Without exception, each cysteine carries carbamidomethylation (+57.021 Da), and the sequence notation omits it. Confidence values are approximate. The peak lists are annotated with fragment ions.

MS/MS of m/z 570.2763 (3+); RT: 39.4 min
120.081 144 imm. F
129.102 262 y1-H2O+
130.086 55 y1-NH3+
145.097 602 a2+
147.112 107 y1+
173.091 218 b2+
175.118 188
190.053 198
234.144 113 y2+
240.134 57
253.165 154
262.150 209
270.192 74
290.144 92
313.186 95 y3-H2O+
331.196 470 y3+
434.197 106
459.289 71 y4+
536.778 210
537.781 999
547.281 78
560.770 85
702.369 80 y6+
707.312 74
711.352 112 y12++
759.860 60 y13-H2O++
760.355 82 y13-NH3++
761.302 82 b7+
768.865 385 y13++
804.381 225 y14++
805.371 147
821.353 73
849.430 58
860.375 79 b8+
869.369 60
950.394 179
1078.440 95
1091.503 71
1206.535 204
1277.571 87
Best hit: TADSDRDVFNEKPSK
Probability: 99%
Elemental formula: C71H113N21O28 | Monoisotopic mass: 1707.8064 Da | Bonds covered: 10 of 14 | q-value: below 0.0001 | Protein: Peptidylprolyl isomerase domain and WD repeat-containing protein 1 (Ppwd1, Q8CEC6) | Species: Mus musculus | Precursor neutral mass: 1707.807 Da | Order not shown by the fragments: S4-D7, N10-E11

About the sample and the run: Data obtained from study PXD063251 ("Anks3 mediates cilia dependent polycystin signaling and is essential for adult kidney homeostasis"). This one is from Mus musculus. Experimental condition: strain: Pkd1 flox/flox; Pax8rtTA; TetOCre; material: primary kidney cell culture; extract: anti-Anks3 immunoprecipitate, 75 kDa gel band. Digestion enzyme: trypsin. Spectrometer: Q Exactive Plus.